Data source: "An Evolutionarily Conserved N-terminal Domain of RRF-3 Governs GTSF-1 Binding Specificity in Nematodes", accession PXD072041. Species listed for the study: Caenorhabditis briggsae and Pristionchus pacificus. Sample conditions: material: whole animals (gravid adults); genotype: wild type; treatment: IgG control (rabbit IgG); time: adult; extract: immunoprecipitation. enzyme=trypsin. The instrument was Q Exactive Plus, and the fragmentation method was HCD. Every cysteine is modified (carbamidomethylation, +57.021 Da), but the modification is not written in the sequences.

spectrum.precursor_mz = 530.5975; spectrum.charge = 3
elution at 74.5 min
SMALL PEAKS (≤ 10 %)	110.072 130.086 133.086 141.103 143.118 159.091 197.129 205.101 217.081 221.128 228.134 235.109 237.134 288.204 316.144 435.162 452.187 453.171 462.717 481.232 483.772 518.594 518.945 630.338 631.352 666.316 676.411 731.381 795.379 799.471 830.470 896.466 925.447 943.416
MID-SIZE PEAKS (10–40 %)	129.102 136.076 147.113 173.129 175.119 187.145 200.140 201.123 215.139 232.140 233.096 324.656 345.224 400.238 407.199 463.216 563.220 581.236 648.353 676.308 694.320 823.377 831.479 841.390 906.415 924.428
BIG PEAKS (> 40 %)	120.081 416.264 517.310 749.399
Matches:
  EEGHQIFTMTALGR, probability 99%
Theoretical neutral mass: 1588.7668 Da; Mass error: +2.4 ppm; Explained intensity: 61%; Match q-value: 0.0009; Measured neutral mass: 1588.771 Da; Residues the ladder does not order: E1-H4
Fragment annotation: 110.072 imm H; 120.081 imm F; 175.119 y1; 205.101 internal TM-28; 232.140 y2; 233.096 internal TM; 345.224 y3; 416.264 y4; 435.162 b4-18; 452.187 internal EGHQ; 453.171 b4; 462.717 b8-18^2; 517.310 y5; 563.220 b5-18; 581.236 b5; 630.338 y6-18; 648.353 y6; 676.308 b6-18; 694.320 b6; 731.381 y7-18; 749.399 y7; 823.377 b7-18; 841.390 b7; 896.466 y8; 924.428 b8-18